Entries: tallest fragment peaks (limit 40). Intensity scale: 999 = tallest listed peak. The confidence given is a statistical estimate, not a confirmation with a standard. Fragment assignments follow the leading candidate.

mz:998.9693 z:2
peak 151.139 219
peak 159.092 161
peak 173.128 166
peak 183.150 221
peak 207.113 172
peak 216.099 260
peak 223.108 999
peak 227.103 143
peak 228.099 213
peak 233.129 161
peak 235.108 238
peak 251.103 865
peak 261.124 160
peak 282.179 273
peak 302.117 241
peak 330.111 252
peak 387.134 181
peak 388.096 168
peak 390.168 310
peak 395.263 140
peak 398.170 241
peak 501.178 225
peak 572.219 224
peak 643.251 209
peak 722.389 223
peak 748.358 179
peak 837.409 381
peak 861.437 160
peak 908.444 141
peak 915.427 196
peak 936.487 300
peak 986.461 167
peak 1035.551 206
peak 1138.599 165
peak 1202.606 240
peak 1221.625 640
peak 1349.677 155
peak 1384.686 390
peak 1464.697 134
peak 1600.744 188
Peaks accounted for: y(1)+ = 151.139; internal-FS-CO = 207.113; internal-SQ = 216.099; a(2)+ = 223.108; internal-FS = 235.108; b(2)+ = 251.103; y(2)+ = 282.179; y(3)+ = 395.263; b(3)+ = 398.170; y(5)+ = 722.389; y(12)-NH3++ = 748.358; y(6)+ = 837.409; y(7)+ = 936.487; y(8)+ = 1035.551; y(10)+ = 1221.625; y(11)+ = 1384.686
Sequences that fit:
1. SYFSQYGEVVDC[+125.0477]VIMK[+4.0251] - 90%
Protein match: DAZ-associated protein 1 (DAZAP1, Q96EP5)
Protein positions: 28-43
Observed mass: 1995.924 Da

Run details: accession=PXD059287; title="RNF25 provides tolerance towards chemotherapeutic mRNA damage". The specimen is from Homo sapiens. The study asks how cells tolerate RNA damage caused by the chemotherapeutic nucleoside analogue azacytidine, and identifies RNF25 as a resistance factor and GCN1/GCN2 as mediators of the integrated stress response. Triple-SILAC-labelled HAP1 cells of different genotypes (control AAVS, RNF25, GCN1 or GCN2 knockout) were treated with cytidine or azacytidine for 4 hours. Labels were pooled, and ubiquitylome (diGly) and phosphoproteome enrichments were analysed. Sample details: strain: HAP1; material: cells; dose: 5 µM; time: 4 hours; extract: diGly (ubiquitin remnant) peptide enrichment. Protease for the digest: trypsin. Spectra were acquired by HCD fragmentation; the instrument was Q Exactive Plus.